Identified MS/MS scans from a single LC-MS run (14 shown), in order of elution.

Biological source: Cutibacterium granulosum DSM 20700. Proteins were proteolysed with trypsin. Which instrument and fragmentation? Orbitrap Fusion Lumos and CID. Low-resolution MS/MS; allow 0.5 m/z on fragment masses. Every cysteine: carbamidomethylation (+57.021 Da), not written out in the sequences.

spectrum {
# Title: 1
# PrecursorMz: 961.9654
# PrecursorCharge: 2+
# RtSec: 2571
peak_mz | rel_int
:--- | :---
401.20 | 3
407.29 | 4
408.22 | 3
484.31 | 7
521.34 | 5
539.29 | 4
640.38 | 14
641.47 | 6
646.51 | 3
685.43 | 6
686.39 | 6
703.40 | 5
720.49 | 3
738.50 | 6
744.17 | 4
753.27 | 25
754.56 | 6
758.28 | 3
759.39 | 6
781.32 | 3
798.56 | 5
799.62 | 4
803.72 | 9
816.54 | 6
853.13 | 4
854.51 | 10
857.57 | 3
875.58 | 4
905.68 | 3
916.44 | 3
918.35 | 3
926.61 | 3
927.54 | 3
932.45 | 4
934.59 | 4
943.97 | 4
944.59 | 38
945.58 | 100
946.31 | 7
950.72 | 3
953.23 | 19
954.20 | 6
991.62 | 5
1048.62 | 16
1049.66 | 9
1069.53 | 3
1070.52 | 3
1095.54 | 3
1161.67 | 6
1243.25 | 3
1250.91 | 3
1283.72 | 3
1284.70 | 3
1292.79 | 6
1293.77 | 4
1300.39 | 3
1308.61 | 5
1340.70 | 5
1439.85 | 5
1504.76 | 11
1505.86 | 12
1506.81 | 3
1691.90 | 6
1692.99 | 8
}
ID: SMVTPDMIGHTIGVHDGR
Posterior probability: 0.99
Calculated mass: 1921.9139 Da | Bond coverage: 12 of 17
Peak identities:
401.20,b4-H2O
484.31,y4
640.38,y6
641.47,y6 13C
753.27,y14 2+ or y7
803.72,y15 2+
853.13,y16 2+
854.51,y8
857.57,b8-H2O
875.58,b8
932.45,b9
953.23,p-H2O 2+
991.62,y9
1048.62,y10
1049.66,y10 13C
1069.53,b10
1161.67,y11
1283.72,b12
1284.70,b12 13C
1292.79,y12
1293.77,y12 13C
1340.70,b13
1439.85,b14
1504.76,y14
1505.86,y14 13C
1691.90,b16

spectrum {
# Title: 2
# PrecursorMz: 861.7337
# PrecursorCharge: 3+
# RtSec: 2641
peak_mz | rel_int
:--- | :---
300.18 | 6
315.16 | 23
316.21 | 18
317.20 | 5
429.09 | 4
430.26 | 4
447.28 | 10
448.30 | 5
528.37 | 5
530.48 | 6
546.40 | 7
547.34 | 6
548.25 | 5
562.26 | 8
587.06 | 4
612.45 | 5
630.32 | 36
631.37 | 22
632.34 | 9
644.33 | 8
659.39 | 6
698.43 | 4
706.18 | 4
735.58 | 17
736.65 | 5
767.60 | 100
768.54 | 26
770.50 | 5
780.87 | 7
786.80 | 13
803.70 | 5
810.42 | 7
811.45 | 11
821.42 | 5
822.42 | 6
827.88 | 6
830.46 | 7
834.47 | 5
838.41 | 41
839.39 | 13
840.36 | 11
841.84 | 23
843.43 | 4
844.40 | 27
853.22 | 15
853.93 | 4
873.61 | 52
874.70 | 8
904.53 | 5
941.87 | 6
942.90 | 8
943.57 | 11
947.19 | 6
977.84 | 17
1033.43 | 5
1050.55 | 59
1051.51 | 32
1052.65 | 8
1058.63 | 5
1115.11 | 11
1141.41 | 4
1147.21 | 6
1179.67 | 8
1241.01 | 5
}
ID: IIENCAHPDFRPM[Oxidation]LQDYYER
Posterior probability: 0.90
Calculated mass: 2582.1682 Da | Bond coverage: 3 of 19
Peak identities:
630.32,y4 or b5
767.60,y11 2+
810.42,a7
821.42,b7-NH3
838.41,b7
839.39,b7 13C
873.61,y13 2+
941.87,y14 2+
977.84,y15 2+ or b16 2+
1033.43,b9-NH3
1050.55,b9
1051.51,b9 13C

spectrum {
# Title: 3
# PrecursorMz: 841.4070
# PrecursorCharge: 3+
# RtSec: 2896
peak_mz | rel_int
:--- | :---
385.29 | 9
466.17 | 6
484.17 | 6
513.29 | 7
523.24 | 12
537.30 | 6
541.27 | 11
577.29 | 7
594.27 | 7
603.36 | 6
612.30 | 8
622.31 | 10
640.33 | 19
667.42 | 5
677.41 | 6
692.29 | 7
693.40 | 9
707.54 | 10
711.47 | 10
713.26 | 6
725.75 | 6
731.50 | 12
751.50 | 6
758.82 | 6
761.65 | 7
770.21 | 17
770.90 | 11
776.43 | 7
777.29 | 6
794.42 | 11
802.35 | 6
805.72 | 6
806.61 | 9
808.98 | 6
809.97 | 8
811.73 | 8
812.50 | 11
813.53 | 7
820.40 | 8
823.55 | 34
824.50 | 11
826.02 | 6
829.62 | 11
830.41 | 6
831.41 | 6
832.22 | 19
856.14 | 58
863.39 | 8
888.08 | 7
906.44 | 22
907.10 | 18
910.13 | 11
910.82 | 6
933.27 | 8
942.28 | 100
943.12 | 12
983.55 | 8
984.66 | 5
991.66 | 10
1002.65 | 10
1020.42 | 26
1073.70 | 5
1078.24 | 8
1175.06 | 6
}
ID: VDGPDGVATPFQAM[Oxidation]GGLADGHQPIR
Posterior probability: 0.90
Calculated mass: 2521.2020 Da | Bond coverage: 8 of 24
Peak identities:
385.29,y3
523.24,b6-H2O
541.27,b6
622.31,b7-H2O
640.33,b7
707.54,y6
711.47,b8
770.21,y23 3+
794.42,b9-H2O
806.61,b17-H2O 2+
812.50,b9
856.14,y16 2+
906.44,y17 2+
942.28,y18 2+
991.66,y19 2+
1020.42,y20 2+

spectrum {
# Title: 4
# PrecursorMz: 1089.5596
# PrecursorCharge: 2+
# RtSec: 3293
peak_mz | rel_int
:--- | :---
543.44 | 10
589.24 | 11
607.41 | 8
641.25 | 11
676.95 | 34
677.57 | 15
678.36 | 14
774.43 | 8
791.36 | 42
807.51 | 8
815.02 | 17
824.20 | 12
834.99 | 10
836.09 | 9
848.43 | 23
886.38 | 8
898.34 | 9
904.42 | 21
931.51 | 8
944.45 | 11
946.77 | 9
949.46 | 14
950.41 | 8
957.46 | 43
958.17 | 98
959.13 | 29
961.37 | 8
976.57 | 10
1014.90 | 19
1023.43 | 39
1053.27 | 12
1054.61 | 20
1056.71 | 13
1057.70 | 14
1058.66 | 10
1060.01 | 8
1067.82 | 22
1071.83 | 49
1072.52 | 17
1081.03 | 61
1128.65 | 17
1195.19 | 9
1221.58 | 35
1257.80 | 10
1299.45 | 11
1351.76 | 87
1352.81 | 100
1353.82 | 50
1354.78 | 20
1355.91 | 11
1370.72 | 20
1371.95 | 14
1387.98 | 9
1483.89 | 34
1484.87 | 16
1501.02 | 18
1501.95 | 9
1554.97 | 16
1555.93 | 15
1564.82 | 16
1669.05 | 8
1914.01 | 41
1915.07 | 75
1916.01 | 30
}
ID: QNSGVKPIHLAEILANTEED
Posterior probability: 0.90
Calculated mass: 2177.0964 Da | Bond coverage: 4 of 19
Peak identities:
589.24,y5-H2O
791.36,y7
807.51,b8-NH3
886.38,y8-H2O
904.42,y8
944.45,b9-NH3
1081.03,p-H2O 2+
1128.65,b11-NH3
1370.72,b13-NH3
1501.02,b14
1501.95,b14 13C
1554.97,b15-NH3
1555.93,b15-NH3 13C
1564.82,y14

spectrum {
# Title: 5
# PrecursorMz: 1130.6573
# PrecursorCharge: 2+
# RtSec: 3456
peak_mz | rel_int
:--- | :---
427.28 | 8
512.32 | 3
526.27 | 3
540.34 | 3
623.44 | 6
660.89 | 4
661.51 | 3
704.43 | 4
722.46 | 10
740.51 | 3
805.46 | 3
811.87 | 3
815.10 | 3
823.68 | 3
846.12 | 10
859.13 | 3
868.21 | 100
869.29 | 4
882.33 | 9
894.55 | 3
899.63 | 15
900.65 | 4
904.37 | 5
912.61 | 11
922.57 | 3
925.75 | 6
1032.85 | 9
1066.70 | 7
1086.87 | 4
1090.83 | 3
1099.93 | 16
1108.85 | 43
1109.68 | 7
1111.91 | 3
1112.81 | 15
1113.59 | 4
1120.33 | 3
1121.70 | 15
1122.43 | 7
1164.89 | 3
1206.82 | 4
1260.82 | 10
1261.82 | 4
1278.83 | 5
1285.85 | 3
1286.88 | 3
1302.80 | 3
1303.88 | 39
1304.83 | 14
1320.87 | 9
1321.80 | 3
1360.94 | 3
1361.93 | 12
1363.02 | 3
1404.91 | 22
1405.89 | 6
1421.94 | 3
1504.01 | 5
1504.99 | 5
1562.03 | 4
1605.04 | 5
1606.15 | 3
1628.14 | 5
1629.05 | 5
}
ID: VPTLDLTVTPPARPAVAATLTR
Posterior probability: 0.90
Calculated mass: 2259.2951 Da | Bond coverage: 7 of 21
Peak identities:
526.27,b5
722.46,b7-H2O
740.51,b7
868.21,y17 2+
899.63,y9
900.65,y9 13C
912.61,a9
922.57,b9-H2O
925.75,y18 2+
1032.85,y20 2+
1121.70,p-H2O 2+
1206.82,y12-NH3
1302.80,y13-H2O
1303.88,y13-NH3
1304.83,y13-NH3 13C
1320.87,y13
1321.80,y13 13C
1361.93,b13
1363.02,b13 13C
1404.91,y14-NH3
1405.89,y14-NH3 13C
1421.94,y14
1504.01,y15-NH3
1504.99,y15-NH3 13C
1605.04,y16-NH3
1606.15,y16-NH3 13C

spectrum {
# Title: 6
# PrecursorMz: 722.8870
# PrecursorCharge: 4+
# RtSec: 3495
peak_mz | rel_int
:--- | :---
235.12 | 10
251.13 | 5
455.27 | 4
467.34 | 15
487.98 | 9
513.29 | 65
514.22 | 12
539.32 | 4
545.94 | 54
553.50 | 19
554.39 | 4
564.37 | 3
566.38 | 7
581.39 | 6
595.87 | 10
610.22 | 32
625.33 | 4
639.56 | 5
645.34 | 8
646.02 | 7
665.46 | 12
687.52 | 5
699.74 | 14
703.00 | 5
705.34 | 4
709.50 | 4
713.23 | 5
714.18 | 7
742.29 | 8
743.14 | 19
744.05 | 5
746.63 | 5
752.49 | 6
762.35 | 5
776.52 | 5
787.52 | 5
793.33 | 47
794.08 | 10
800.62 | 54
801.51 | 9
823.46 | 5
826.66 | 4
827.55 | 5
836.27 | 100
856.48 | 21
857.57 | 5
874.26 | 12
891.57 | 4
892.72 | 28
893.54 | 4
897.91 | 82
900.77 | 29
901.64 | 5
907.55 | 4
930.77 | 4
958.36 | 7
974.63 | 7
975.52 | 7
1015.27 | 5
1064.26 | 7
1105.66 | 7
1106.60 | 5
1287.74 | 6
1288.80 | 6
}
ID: VVAGKPLPPDMLADSPEDVLAGADNLRK
Posterior probability: 0.99
Calculated mass: 2887.5113 Da | Bond coverage: 11 of 27
Peak identities:
455.27,b5
487.98,b10 2+
513.29,y4-NH3
514.22,y4-NH3 13C
553.50,b11 2+
610.22,b12 2+
665.46,b7
699.74,y13 2+
703.00,b14 2+
743.14,y14 2+
746.63,b15 2+
762.35,b8
800.62,y15 2+
836.27,y16 2+
874.26,y25 3+
892.72,y17 2+
897.91,y26 3+
974.63,b10
1064.26,y20 2+
1105.66,b11
1106.60,b11 13C

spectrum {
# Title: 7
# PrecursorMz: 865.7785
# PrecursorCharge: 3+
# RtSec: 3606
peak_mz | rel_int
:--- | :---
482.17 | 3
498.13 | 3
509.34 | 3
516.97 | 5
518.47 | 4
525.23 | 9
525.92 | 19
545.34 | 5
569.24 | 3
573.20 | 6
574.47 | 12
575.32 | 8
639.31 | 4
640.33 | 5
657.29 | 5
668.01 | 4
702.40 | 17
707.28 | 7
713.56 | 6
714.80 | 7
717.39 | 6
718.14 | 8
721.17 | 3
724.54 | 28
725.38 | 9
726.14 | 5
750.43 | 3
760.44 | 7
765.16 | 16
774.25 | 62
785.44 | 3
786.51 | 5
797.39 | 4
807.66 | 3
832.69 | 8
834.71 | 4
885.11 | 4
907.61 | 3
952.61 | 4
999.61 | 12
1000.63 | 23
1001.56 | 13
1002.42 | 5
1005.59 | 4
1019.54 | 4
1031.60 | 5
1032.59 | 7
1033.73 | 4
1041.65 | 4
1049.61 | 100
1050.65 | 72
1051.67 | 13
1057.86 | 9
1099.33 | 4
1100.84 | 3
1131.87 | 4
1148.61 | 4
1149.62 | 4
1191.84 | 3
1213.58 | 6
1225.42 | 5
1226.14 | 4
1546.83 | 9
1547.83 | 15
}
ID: IELTEAKESFEGLVPSYTSNPGVK
Posterior probability: 0.99
Calculated mass: 2594.3116 Da | Bond coverage: 9 of 23
Peak identities:
525.23,y10 2+
657.29,b6
668.01,b12 2+
702.40,y7
724.54,y14 2+ or b13 2+
765.16,b14-H2O 2+
774.25,b14 2+
785.44,b7
832.69,y16-H2O 2+
952.61,y9
1005.59,y19 2+
1031.60,y10-H2O
1041.65,b19 2+
1049.61,y10
1050.65,y10 13C
1225.42,b23 2+
1546.83,b14

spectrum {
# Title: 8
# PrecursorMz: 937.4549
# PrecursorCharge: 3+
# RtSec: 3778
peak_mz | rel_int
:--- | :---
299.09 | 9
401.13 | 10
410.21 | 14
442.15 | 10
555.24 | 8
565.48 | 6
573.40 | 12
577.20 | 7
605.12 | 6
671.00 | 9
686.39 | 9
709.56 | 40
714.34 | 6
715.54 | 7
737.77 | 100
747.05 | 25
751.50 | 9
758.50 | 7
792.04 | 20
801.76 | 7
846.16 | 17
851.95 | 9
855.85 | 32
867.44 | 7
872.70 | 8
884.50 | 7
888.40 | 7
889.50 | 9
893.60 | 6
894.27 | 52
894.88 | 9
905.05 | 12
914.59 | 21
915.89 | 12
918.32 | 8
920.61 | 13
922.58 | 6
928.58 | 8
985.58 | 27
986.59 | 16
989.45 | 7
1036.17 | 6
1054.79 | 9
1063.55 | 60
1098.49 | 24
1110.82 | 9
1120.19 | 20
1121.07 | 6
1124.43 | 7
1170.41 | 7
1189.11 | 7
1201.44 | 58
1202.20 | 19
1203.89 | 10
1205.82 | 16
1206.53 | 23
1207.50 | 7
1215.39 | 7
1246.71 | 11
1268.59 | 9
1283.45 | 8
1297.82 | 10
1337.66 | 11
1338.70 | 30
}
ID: REDLAELQQRPHPYEFDLYYDI
Posterior probability: 0.90
Calculated mass: 2809.3348 Da | Bond coverage: 10 of 21
Peak identities:
401.13,b3
410.21,y3
555.24,y4-H2O
573.40,y4
671.00,b16 3+
686.39,y5
714.34,b6
737.77,b12 2+ or y11 2+
747.05,b18 3+
855.85,b20 3+
867.44,b14 2+
928.58,y14 2+
1110.82,b18-H2O 2+
1201.44,b19 2+
1205.82,y19 2+
1337.66,y10

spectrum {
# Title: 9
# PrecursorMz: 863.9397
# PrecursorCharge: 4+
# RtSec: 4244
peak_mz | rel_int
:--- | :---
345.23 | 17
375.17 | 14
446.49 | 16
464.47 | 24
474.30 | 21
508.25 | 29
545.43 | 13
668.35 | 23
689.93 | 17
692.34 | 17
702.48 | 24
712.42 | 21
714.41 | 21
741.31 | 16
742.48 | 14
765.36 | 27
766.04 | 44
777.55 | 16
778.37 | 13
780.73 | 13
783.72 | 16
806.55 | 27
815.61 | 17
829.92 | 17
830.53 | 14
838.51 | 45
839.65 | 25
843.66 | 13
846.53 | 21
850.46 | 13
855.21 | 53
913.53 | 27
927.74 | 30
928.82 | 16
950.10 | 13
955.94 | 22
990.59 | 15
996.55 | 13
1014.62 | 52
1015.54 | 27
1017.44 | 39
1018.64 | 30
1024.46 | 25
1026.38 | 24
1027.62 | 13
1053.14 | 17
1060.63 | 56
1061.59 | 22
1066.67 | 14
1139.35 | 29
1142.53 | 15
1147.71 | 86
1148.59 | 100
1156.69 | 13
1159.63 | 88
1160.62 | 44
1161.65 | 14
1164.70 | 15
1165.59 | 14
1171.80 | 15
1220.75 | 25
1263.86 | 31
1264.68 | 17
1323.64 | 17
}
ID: GAVFVDDLDQVPDGSLVIFSAHGVSPQVQQEAK
Posterior probability: 0.90
Calculated mass: 3451.7260 Da | Bond coverage: 8 of 32
Peak identities:
464.47,y8 2+
474.30,b5
689.93,y13 2+
702.48,y6
830.53,y7
996.55,y9-H2O
1014.62,y9
1015.54,y9 13C
1060.63,b10
1061.59,b10 13C
1142.53,b11-NH3 or b22 2+
1147.71,y22 2+
1159.63,b11
1160.62,b11 13C
1263.86,b25 2+

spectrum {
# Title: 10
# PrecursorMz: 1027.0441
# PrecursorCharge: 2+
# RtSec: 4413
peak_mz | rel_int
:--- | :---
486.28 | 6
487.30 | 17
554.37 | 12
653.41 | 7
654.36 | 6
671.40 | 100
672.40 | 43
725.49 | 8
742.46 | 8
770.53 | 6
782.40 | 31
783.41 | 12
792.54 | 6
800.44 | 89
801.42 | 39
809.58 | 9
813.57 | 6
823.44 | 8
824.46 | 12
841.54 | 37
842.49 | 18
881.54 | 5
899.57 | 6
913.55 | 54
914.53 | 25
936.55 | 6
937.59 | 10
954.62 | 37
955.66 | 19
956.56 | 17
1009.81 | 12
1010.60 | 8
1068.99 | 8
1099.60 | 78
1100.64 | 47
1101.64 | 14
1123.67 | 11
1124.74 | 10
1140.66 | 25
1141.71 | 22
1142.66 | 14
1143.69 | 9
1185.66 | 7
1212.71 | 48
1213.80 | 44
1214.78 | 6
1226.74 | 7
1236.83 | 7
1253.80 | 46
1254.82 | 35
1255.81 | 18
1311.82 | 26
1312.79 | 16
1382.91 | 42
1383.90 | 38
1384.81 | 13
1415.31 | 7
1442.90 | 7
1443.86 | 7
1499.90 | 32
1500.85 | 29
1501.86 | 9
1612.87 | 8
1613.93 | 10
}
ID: IAAGQLGMVLWLEPSPAGDK
Posterior probability: 0.99
Calculated mass: 2052.0714 Da | Bond coverage: 11 of 19
Peak identities:
487.30,y5
554.37,b6
653.41,y7-H2O
671.40,y7
672.40,y7 13C
725.49,b8-NH3
742.46,b8
782.40,y8-H2O
800.44,y8
801.42,y8 13C
813.57,a9
823.44,b9-H2O
824.46,b9-NH3
841.54,b9
842.49,b9 13C
899.57,y17 2+
913.55,y9
914.53,y9 13C
936.55,b10-H2O
937.59,b10-NH3
954.62,b10
955.66,b10 13C
1099.60,y10
1100.64,y10 13C
1123.67,b11-NH3
1124.74,b11-NH3 13C
1140.66,b11
1141.71,b11 13C
1212.71,y11
1213.80,y11 13C
1236.83,b12-NH3
1253.80,b12
1254.82,b12 13C
1311.82,y12
1312.79,y12 13C
1382.91,b13
1383.90,b13 13C
1442.90,y13
1443.86,y13 13C
1499.90,y14
1500.85,y14 13C
1612.87,y15
1613.93,y15 13C

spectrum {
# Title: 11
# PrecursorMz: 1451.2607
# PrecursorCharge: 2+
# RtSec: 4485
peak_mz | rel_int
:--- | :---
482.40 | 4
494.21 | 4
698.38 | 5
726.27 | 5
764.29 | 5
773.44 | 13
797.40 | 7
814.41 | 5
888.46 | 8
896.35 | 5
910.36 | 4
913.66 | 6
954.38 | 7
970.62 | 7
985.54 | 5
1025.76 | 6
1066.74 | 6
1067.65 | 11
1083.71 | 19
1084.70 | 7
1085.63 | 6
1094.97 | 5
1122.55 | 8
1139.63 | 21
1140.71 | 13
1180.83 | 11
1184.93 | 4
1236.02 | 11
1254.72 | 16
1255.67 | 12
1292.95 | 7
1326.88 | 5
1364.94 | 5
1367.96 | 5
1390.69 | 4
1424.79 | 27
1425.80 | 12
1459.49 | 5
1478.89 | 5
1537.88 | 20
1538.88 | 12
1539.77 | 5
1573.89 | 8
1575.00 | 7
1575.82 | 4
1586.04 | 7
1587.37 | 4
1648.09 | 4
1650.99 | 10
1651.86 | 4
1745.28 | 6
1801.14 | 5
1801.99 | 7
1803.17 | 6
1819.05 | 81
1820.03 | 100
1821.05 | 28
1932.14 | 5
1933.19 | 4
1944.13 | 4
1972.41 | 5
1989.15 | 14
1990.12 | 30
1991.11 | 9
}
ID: AFVNPGEVVGLPAILGIDNHDEVLADAR
Posterior probability: 0.99
Calculated mass: 2900.5032 Da | Bond coverage: 14 of 27
Peak identities:
698.38,b7-NH3
773.44,y7
797.40,b8-NH3
814.41,b8
888.46,y8
913.66,b9
970.62,b10
1025.76,y9
1066.74,b11-NH3
1083.71,b11
1084.70,b11 13C
1122.55,y10-NH3
1139.63,y10
1140.71,y10 13C
1180.83,b12
1236.02,y24 2+ or b24 2+
1254.72,y11
1255.67,y11 13C
1292.95,y25 2+
1364.94,b14
1424.79,y13
1425.80,y13 13C
1537.88,y14
1538.88,y14 13C
1648.09,b17
1650.99,y15
1651.86,y15 13C
1801.14,y17-H2O
1801.99,y17-NH3
1803.17,y17-NH3 13C
1819.05,y17
1820.03,y17 13C
1932.14,y18
1933.19,y18 13C
1989.15,y19

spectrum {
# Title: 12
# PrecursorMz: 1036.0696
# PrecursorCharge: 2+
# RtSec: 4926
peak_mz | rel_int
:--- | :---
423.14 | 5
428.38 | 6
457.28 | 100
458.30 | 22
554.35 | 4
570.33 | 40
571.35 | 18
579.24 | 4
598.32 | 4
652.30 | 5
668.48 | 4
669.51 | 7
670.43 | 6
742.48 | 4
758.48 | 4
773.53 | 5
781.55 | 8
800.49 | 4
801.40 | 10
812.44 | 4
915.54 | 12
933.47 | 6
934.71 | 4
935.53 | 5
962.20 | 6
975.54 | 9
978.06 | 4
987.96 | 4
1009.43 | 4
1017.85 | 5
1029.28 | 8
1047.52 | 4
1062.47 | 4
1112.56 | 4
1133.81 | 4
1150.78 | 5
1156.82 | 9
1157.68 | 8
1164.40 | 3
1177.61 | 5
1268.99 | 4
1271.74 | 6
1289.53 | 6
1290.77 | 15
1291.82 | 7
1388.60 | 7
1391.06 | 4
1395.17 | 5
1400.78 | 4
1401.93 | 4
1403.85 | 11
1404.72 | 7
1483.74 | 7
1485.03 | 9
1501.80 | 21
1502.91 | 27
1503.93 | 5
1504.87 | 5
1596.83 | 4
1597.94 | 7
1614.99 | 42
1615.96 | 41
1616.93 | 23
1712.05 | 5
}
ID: DIGGIIVIDFIDMVLPANR
Posterior probability: 0.98
Calculated mass: 2070.1183 Da | Bond coverage: 9 of 18
Peak identities:
428.38,a5
457.28,y4
458.30,y4 13C
570.33,y5
571.35,y5 13C
668.48,b7
669.51,y6
781.55,b8
800.49,y7
915.54,y8
1156.82,b11
1271.74,b12
1290.77,y11
1291.82,y11 13C
1403.85,y12
1404.72,y12 13C
1501.80,b14
1502.91,y13
1503.93,y13 13C
1614.99,b15
1615.96,y14
1616.93,y14 13C

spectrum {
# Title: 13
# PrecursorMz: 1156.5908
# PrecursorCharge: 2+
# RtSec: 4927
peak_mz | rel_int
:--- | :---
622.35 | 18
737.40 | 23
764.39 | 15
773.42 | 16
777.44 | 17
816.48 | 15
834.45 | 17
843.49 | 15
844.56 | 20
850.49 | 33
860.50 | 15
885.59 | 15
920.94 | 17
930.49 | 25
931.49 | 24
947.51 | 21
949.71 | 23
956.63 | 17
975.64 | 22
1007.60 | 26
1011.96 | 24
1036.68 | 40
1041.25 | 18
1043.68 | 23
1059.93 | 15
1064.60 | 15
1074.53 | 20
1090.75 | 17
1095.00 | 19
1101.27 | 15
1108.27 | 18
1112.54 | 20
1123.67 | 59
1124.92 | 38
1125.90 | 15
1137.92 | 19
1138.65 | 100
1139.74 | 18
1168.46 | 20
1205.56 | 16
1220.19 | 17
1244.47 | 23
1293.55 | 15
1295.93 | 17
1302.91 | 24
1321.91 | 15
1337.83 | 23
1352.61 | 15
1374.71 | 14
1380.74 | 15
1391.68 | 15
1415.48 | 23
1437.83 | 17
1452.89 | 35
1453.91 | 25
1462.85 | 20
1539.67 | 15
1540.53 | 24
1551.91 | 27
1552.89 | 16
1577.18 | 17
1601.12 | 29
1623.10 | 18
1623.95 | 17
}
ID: VFLGMNVVDTLSSVLDTM[Oxidation]GVAK
Posterior probability: 0.90
Calculated mass: 2311.1804 Da | Bond coverage: 9 of 21
Peak identities:
622.35,y6
737.40,y7
843.49,b8-NH3
850.49,y8
860.50,b8
949.71,y9
975.64,b9
1036.68,y10
1123.67,y11
1337.83,y13
1452.89,y14
1453.91,y14 13C
1462.85,b14
1551.91,y15
1552.89,y15 13C

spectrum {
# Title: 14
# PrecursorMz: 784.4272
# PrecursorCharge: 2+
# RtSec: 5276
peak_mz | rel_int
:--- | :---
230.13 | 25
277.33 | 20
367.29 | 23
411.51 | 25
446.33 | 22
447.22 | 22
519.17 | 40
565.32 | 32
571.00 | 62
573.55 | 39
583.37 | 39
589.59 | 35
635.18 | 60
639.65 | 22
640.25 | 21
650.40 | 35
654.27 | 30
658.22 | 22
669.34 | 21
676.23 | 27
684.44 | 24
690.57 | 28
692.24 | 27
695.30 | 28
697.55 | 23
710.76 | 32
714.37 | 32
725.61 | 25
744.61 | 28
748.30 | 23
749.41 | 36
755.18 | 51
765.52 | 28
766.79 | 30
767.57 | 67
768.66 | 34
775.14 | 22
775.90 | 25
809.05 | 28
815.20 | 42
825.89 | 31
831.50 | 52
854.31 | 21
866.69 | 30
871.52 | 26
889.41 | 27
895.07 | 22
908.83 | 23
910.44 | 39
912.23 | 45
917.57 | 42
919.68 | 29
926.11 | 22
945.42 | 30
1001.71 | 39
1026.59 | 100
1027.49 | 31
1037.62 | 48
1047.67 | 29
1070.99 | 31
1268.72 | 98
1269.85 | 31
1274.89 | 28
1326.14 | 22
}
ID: VTVSGSGNVAIHAVEK
Posterior probability: 0.90
Calculated mass: 1566.8366 Da | Bond coverage: 6 of 15
Peak identities:
446.33,y4
583.37,y5
635.18,y13 2+
684.44,b8-H2O or y14 2+
767.57,y7
768.66,y7 13C
866.69,y8
1037.62,y10
1268.72,y13
1269.85,y13 13C